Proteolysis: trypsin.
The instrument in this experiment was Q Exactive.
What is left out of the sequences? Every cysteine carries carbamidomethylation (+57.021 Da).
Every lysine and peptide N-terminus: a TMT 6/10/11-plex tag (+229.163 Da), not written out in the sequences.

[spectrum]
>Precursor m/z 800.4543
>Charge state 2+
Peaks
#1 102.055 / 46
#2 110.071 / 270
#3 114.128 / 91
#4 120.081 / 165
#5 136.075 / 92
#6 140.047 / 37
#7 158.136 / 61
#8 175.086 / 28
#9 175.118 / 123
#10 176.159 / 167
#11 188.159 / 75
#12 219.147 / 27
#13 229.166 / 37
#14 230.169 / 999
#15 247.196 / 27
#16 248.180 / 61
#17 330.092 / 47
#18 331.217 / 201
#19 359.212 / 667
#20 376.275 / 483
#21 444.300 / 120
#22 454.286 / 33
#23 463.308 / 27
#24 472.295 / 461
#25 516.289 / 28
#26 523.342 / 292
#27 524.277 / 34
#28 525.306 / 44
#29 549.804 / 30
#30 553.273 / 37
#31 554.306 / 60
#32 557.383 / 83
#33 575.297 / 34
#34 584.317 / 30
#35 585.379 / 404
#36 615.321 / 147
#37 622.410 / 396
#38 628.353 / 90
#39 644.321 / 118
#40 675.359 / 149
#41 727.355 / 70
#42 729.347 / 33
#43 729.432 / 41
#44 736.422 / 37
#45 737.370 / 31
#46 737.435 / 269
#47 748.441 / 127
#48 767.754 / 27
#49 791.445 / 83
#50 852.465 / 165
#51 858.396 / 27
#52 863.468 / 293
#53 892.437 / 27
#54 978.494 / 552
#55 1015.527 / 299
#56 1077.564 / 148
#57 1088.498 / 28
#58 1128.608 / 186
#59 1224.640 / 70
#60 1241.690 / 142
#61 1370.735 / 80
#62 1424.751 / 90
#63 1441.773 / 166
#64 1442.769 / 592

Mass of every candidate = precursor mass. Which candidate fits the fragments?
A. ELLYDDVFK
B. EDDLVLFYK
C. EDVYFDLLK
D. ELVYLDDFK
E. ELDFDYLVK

Choice A (ELLYDDVFK). A count of matched b and y ions gives 16 for A, 4 for B, 4 for C, 8 for D and 6 for E.

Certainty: very high
Ion assignments: immonium E = 102.055, immonium F = 120.081, immonium Y = 136.075, tag ion = 230.169, a1 = 331.217, b1 = 359.212, y1 = 376.275, a2 = 444.300, b2-H2O = 454.286, b2 = 472.295, y2 = 523.342, a3 = 557.383, b3 = 585.379, y3 = 622.410, y4 = 737.435, b4 = 748.441, precursor-H2O(2+) = 791.445, y5 = 852.465, b5 = 863.468, b6 = 978.494, y6 = 1015.527, b7 = 1077.564, y7 = 1128.608, b8 = 1224.640, y8 = 1241.690